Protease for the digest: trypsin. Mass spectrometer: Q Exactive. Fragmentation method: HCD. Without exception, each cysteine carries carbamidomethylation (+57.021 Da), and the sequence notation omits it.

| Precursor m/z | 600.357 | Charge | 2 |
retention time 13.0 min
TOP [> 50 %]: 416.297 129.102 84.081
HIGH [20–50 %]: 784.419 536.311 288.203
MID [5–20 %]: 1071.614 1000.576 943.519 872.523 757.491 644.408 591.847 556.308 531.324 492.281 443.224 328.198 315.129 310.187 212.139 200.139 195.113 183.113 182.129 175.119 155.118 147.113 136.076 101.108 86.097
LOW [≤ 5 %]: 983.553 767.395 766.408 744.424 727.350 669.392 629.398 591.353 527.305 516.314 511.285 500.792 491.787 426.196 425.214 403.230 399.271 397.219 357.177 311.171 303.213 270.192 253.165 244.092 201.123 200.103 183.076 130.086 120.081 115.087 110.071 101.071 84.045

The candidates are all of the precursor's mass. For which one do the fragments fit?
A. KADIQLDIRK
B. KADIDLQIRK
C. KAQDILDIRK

C, i.e. KAQDILDIRK.

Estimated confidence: very likely
Fragment assignments:
84.045 Q-NH3 immonium
84.081 K-NH3 immonium
86.097 L/I immonium
101.071 Q immonium
101.108 a1
129.102 y1-H2O
130.086 y1-NH3
147.113 y1
182.129 b2-H2O
183.113 b2-NH3
200.103 internal AQ
200.139 b2
244.092 internal QD
270.192 internal IR
303.213 y2
310.187 b3-H2O
311.171 b3-NH3
315.129 internal AQD
328.198 b3
357.177 internal QDI
399.271 y3-NH3
416.297 y3
425.214 b4-H2O
426.196 b4-NH3
443.224 b4
491.787 y8-H2O^2
492.281 y8-NH3^2
500.792 y8^2
527.305 b9^2
531.324 y4
536.311 y9^2
556.308 b5
591.353 precursor-H2O^2
591.847 precursor-NH3^2
644.408 y5
669.392 b6
757.491 y6
766.408 b7-H2O
767.395 b7-NH3
784.419 b7
872.523 y7
983.553 y8-NH3
1000.576 y8
1071.614 y9